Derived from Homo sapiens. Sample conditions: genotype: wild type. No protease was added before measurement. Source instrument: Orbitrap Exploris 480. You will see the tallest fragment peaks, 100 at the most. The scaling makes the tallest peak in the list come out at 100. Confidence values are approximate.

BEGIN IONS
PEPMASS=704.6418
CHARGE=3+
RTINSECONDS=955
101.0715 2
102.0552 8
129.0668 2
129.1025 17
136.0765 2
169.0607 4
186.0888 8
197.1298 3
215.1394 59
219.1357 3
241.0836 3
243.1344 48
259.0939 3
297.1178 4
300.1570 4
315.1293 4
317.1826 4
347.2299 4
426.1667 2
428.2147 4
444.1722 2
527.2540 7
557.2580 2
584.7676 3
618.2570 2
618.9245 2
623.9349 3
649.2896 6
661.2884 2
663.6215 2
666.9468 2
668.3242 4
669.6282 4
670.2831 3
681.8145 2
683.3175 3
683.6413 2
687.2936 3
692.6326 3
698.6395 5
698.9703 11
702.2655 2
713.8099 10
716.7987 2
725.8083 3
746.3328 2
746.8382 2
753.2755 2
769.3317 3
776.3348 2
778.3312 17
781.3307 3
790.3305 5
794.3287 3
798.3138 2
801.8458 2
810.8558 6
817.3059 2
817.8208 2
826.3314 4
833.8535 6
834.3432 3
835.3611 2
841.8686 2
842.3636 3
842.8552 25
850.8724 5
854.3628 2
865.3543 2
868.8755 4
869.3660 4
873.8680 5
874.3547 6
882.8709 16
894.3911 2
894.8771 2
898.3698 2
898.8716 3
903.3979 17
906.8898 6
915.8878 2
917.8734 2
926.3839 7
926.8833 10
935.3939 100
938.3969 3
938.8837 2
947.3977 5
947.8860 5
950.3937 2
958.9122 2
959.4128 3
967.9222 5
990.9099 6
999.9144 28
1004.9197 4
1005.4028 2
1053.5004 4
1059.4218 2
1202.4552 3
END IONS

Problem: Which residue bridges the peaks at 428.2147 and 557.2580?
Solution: The step is 129.0433; glutamate (E) has residue mass 129.0426 and matches it.

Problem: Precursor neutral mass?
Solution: In daltons, 2110.904, from (m/z − 1.00728) × 3.

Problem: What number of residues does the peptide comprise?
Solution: It contains 18 residues.

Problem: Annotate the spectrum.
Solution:
* 219.1357 = y_2
* 347.2299 = y_3
* 668.3242 = y_6
* 1053.5004 = y_9
* 527.2540 = y_9++
* 584.7676 = y_10++
* 649.2896 = y_11++
* 713.8099 = y_12++
* 778.3312 = y_13++
* 842.8552 = y_14++
* 906.8898 = y_15++
* 935.3939 = y_16++
* 623.9349 = y_16+++
* 999.9144 = y_17++
* 666.9468 = y_17+++
* 243.1344 = b_2
* 300.1570 = b_3
* 428.2147 = b_4
* 557.2580 = b_5
* 1059.4218 = b_9
* 947.3977 = b_16++
* 681.8145 = y_12-CH4SO++
* 746.3328 = y_13-CH4SO++
* 769.3317 = y_13-H2O++
* 810.8558 = y_14-CH4SO++
* 833.8535 = y_14-H2O++
* 834.3432 = y_14-NH3++
* 898.3698 = y_15-NH3++
* 903.3979 = y_16-CH4SO++
* 926.8833 = y_16-NH3++
* 967.9222 = y_17-CH4SO++
* 990.9099 = y_17-H2O++
* 798.3138 = b_7-NH3
* 926.3839 = b_8-H2O
* 938.3969 = b_16-H2O++
* 938.8837 = b_16-NH3++
* 215.1394 = a_2
* 698.6395 = prec-H2O+++
* 698.9703 = prec-NH3+++
* 186.0888 = int GQ
* 241.0836 = int EE-H2O
* 259.0939 = int EE
* 297.1178 = int EGQ-H2O
* 315.1293 = int EGQ
* 444.1722 = int EGQE
* 101.0715 = immonium Q
* 102.0552 = immonium E
* 746.8382 = y_13-CH4SO++ iso1
* 898.8716 = y_15-NH3++ iso1

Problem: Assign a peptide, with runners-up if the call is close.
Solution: LEGQEEEEDNRDSSM[+15.9949]KLS
Estimated confidence: 0.99
Alternative assignments: none in contention